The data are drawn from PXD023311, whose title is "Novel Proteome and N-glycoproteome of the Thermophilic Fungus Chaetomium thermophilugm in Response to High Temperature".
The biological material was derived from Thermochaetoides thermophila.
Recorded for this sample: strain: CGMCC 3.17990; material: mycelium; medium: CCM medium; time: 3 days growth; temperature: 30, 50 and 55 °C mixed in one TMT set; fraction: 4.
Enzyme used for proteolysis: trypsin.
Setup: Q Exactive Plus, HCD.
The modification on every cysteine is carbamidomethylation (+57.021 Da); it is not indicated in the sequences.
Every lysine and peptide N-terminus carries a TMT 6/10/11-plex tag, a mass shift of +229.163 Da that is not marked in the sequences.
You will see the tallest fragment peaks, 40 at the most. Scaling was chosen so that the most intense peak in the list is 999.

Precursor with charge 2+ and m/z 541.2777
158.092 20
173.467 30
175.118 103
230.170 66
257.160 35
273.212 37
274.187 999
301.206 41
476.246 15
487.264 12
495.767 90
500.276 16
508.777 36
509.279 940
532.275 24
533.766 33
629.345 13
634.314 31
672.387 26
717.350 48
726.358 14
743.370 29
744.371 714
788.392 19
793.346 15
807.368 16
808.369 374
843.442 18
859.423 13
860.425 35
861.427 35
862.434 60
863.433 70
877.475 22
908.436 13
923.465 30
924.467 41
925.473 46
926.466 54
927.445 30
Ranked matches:
- AM(ox)GTSDVR (firm)
Modified residues: oxidation on M2; Monoisotopic mass: 1080.5436 Da; Precursor mass error: -2.6 ppm; Protein match: Putative 60S ribosomal protein (CTHT_0059140, G0SD68); Position in protein: 51-58; Species: Chaetomium thermophilum; Observed mass: 1080.541 Da; Stretches of unproven order: G3-T4, S5-D6
Ions assigned:
158.092 20 y1-NH3
173.467 30 n/a
175.118 103 y1
230.170 66 cleaved tag
257.160 35 y2-NH3
273.212 37 a1
274.187 999 y2
301.206 41 b1
476.246 15 y4
487.264 12 n/a
495.767 90 n/a
500.276 16 n/a
508.777 36 n/a
509.279 940 precursor-CH4SO 2+
532.275 24 precursor-H2O 2+
533.766 33 n/a
629.345 13 b5-CH4SO
634.314 31 y6
672.387 26 n/a
717.350 48 y7-CH4SO
726.358 14 n/a
743.370 29 n/a
744.371 714 b6-CH4SO
788.392 19 n/a
793.346 15 n/a
807.368 16 n/a
808.369 374 b6
843.442 18 b7-CH4SO
859.423 13 n/a
860.425 35 n/a
861.427 35 n/a
862.434 60 n/a
863.433 70 n/a
877.475 22 n/a
908.436 13 n/a
923.465 30 n/a
924.467 41 n/a
925.473 46 n/a
926.466 54 n/a
927.445 30 n/a